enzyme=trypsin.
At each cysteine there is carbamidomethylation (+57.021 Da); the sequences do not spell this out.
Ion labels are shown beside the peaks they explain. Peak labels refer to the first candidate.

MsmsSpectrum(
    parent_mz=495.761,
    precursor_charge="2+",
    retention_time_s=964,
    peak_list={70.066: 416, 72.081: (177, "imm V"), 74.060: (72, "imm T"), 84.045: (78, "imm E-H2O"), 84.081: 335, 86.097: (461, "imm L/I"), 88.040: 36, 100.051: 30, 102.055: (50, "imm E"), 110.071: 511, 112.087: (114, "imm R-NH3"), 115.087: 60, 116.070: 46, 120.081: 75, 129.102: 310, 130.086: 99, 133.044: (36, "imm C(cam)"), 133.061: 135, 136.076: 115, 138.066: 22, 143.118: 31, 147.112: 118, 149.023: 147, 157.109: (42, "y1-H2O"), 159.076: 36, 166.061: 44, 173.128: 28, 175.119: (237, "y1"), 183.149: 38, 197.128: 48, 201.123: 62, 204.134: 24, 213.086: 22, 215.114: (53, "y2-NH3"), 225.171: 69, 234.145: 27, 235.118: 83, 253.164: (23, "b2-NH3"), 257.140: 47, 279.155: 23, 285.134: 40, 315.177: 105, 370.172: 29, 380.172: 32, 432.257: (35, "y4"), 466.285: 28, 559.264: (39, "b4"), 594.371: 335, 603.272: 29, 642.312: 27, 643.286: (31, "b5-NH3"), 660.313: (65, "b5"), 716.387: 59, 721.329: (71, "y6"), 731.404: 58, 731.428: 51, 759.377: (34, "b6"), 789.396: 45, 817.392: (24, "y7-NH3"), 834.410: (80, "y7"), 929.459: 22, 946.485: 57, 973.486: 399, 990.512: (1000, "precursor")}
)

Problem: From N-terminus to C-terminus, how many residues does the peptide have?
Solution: It has 8 residues.

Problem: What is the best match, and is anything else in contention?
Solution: RLCETVGR - 99%

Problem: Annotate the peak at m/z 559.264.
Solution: The identity of the m/z 559.264 peak is b4: the first 4 residues (RLCE), charge 1+.